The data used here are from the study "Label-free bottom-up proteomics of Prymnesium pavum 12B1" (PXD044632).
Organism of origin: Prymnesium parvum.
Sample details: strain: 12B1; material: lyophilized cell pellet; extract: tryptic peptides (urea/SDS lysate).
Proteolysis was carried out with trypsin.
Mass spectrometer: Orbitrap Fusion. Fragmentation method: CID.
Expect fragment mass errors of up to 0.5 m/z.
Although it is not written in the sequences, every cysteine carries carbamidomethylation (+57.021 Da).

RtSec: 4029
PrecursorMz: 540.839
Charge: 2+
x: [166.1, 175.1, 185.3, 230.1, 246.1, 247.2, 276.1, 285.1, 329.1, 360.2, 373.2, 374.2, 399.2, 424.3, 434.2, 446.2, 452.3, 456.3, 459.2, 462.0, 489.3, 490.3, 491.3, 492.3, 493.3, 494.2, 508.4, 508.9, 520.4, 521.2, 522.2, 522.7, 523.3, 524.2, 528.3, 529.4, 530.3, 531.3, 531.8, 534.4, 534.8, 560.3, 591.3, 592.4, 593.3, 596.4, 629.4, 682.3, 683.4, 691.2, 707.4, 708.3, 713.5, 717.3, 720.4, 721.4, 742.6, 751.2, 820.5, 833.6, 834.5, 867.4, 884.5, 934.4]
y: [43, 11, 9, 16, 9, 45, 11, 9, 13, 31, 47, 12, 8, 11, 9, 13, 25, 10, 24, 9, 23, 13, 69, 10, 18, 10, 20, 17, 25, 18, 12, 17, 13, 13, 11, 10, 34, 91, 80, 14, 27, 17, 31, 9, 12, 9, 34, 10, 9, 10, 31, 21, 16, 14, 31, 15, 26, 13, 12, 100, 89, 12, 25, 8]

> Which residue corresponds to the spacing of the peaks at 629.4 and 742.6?
Observed 113.2, residue mass 113.1, matched to leucine or isoleucine (L/I).

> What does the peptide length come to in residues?
12 residues in total.

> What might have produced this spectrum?
VPAALVAGAAIK - 0.99

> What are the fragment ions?
a5 at 424.3, b5-H2O at 434.2, b5 at 452.3, y5 at 459.2, y11++ at 491.3, y6 at 530.3, prec-H2O++ at 531.8, y7 at 629.4, y8 at 742.6, y10 at 884.5

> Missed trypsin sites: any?
No missed cleavages.

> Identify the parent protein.
EF-hand domain-containing protein (AB1Y20_014060, A0AB34IFC7), residues 48 to 59.

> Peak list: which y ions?
y5, y6, y7, y8, y10 and y11.